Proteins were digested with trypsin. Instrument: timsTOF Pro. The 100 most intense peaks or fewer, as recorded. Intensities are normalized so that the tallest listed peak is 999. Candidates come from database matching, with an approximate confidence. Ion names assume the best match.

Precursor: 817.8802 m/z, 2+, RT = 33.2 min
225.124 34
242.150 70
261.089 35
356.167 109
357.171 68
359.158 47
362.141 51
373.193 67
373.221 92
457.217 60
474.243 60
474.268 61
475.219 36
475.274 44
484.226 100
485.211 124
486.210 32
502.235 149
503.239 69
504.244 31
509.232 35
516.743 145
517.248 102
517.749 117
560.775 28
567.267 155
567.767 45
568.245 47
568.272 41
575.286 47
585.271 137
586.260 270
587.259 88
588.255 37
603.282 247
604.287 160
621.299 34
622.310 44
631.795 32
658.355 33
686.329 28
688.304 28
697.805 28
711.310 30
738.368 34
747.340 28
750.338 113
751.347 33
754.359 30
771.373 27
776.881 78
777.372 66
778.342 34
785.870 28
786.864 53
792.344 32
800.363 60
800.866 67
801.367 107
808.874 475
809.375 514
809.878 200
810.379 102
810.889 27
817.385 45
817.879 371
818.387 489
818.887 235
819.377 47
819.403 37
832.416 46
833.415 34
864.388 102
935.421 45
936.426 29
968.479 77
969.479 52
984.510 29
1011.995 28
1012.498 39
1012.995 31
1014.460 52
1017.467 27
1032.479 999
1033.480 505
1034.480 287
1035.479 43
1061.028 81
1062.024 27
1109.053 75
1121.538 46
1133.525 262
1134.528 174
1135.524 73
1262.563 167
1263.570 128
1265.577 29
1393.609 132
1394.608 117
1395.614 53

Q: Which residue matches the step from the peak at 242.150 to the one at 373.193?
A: Observed 131.043, residue mass 131.040, matched to methionine (M).

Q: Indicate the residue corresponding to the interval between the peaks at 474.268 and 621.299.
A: The interval measures 147.031 and matches methionine (M) with oxidation, residue mass 147.035.

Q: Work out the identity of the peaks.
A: 373.221 is y3, 474.268 is y4, 621.299 is y5, 750.338 is y6, 864.388 is y7, 935.421 is y8, 1032.479 is y9, 516.743 is y9^2, 1133.525 is y10, 567.267 is y10^2, 631.795 is y11^2, 1393.609 is y12, 242.150 is b2, 373.193 is b3, 502.235 is b4, 603.282 is b5, 771.373 is b7, 1014.460 is b9, 968.479 is y9-CH4SO, 688.304 is y12-H2O^2, 225.124 is b2-NH3, 356.167 is b3-NH3, 484.226 is b4-H2O, 485.211 is b4-NH3, 585.271 is b5-H2O, 586.260 is b5-NH3, 575.286 is a5, 808.874 is p-H2O^2, 809.375 is p-NH3^2, 817.879 is p^2, 261.089 is int ME, 362.141 is int MET, 475.219 is int LMET, 486.210 is b4-NH3 isotope, 503.239 is b4 isotope, 504.244 is b4 2nd isotope, 517.248 is y9^2 isotope, 517.749 is y9^2 2nd isotope, 567.767 is y10^2 isotope, 568.272 is y10^2 2nd isotope, 587.259 is b5-NH3 isotope, 604.287 is b5 isotope, 751.347 is y6 isotope, 809.878 is p-NH3^2 isotope, 810.379 is p-NH3^2 2nd isotope, 818.387 is p^2 isotope, 818.887 is p^2 2nd isotope, 936.426 is y8 isotope, 969.479 is y9-CH4SO isotope, 1033.480 is y9 isotope, 1034.480 is y9 2nd isotope, 1035.479 is y9 3rd isotope, 1134.528 is y10 isotope, 1135.524 is y10 2nd isotope, 1394.608 is y12 isotope, 1395.614 is y12 2nd isotope

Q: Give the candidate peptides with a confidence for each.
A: QLMETPANEM[Oxidation]TPTR 99%

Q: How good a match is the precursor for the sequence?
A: By calculation the m/z is 817.8793, which means an error of +1.1 ppm.

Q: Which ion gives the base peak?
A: The m/z 1032.479 peak is y9, meaning the last 9 residues (PANEMTPTR), charge 1+.

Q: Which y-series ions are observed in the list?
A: y3, y4, y5, y6, y7, y8, y9, y10, y11 and y12.